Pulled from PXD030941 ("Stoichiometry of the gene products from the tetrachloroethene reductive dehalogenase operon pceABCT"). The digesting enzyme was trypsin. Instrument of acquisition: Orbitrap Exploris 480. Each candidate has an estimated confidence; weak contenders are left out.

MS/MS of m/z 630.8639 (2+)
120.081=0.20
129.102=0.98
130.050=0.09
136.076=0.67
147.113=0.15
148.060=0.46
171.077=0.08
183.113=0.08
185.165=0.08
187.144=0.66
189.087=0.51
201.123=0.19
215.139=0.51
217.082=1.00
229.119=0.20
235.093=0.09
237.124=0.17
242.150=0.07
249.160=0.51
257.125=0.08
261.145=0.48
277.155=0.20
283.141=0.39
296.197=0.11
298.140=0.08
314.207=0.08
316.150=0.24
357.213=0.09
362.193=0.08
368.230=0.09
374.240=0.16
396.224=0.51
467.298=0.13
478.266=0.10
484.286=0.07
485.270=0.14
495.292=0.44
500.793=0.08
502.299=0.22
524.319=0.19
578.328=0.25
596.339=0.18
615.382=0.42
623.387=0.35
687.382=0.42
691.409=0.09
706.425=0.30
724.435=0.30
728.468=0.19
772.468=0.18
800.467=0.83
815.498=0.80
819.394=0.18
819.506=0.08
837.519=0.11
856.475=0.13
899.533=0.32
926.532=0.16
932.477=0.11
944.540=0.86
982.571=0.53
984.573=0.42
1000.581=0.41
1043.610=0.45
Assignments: y1 +E at 148.060, y2 +L at 261.145, y3 +T at 362.193, y8 at 856.475, y9 +K at 984.573, b2 +YL at 277.155, b4 +KP at 502.299, b6 +GQ at 687.382, b7 +L at 800.467, b8 +V at 899.533, b9 +T at 1000.581, b9^2+ at 500.793, y1-H2O at 130.050, b4-H2O at 484.286, b9-H2O at 982.571, a2 at 249.160, a7 at 772.468, PGQ internal at 283.141, LVT-H2O internal at 296.197, LVT internal at 314.207, PGQL internal at 396.224, PGQLV internal at 495.292, PGQLVT internal at 596.339, imm. Y at 136.076
Interpretation: YLKPGQLVTLE, probability 99%
Molecular formula: C59H97N13O17 | Precursor mass error: +0.6 ppm | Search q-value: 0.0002 | Neutral mass: 1259.713 Da